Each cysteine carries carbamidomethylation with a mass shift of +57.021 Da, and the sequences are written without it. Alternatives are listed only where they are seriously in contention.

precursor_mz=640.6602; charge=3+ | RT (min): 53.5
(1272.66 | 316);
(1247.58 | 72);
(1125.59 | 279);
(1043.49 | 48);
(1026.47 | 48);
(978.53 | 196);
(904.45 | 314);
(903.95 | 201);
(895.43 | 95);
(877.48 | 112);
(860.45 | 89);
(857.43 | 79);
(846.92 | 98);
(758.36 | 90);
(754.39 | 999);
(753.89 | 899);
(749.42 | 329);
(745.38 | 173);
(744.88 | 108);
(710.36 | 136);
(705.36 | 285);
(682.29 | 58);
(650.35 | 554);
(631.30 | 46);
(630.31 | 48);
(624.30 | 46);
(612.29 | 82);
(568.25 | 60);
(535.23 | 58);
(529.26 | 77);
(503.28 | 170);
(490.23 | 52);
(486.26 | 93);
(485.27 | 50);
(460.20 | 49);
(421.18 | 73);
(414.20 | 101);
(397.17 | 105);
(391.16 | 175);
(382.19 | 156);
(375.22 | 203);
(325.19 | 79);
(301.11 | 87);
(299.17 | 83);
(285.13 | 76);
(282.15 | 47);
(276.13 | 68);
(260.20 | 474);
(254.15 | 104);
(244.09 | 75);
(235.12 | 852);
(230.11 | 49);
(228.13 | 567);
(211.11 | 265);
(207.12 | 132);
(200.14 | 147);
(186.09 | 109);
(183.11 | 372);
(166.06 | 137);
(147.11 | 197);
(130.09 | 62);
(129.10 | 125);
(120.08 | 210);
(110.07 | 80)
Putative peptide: LNADPHFFTQVFQDLK
Posterior probability: 0.99
Modified residues: none | Chemical formula: C90H130N22O25 | Cleavages seen: 15 of 15 | Neutral mass: 1918.959 Da | Residues the ladder does not order: none
Fragment assignments: 147.11: y1+, 260.20: y2+, 375.22: y3+, 503.28: y4+, 650.35: y5+, 749.42: y6+, 877.48: y7+, 978.53: y8+, 1125.59: y9+, 1272.66: y10+, 705.36: y11++, 753.89: y12++, 846.92: y14++, 903.95: y15++, 228.13: b2+, 299.17: b3+, 414.20: b4+, 1043.49: b9+, 129.10: y1-H2O+, 130.09: y1-NH3+, 485.27: y4-H2O+, 486.26: y4-NH3+, 860.45: y7-NH3+, 744.88: y12-H2O++, 745.38: y12-NH3++, 895.43: y15-NH3++, 211.11: b2-NH3+, 282.15: b3-NH3+, 397.17: b4-NH3+, 630.31: b6-H2O+, 1026.47: b9-NH3+, 200.14: a2+, 186.09: int(NA), 207.12: int(PH-CO), 230.11: int(TQ), 235.12: int(PH), 244.09: int(QD), 276.13: int(FQ), 285.13: int(HF), 301.11: int(NAD), 382.19: int(PHF), 391.16: int(FQD), 421.18: int(ADPH), 490.23: int(VFQD), 529.26: int(PHFF), 758.36: int(PHFFTQ), 110.07: immonium H, 120.08: immonium F, 754.39: y12++ iso1, 904.45: y15++ iso1

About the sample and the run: MS/MS fragmentation: HCD. Source: synthetic peptides.